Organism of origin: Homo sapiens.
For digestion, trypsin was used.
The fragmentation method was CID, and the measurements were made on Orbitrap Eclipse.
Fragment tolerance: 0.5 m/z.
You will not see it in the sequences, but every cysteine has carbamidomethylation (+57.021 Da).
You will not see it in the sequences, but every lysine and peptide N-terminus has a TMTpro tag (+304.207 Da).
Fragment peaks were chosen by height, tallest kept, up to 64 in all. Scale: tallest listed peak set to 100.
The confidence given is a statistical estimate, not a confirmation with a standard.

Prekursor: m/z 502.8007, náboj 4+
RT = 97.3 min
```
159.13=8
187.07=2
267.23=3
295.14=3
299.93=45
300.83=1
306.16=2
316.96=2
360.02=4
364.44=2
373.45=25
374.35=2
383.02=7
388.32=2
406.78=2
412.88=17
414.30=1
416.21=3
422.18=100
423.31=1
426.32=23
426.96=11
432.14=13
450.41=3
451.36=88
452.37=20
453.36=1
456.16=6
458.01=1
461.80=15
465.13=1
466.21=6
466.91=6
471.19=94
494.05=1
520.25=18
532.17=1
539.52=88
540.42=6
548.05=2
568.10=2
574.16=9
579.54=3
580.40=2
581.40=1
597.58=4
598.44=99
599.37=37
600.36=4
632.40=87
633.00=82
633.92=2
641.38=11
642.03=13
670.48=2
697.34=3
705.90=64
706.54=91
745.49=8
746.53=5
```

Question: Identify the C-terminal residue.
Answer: K (lysine).

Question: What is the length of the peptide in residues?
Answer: The peptide has 8 residues.

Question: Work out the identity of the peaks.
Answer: 159.13 Imm-W, 299.93 y2²⁺, 373.45 y3²⁺, 426.32 b2²⁺, 451.36 y1, 452.37 y1 13C, 539.52 b4²⁺, 579.54 y6²⁺, 598.44 y2, 599.37 y2 13C, 632.40 b5²⁺, 705.90 b6²⁺, 745.49 y3

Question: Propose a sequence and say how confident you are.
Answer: NKPEWFFK
Estimated confidence: 99%

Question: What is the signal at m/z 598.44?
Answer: The peak at m/z 598.44 is the ion y2, which here means the last 2 residues (FK), charge 1+.

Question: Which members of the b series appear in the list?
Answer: b2, b4, b5 and b6.

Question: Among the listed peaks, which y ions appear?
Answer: y1, y2, y3 and y6.

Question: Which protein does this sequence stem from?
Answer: Glutathione S-transferase omega-1 (GSTO1, P78417), residues 58 to 65.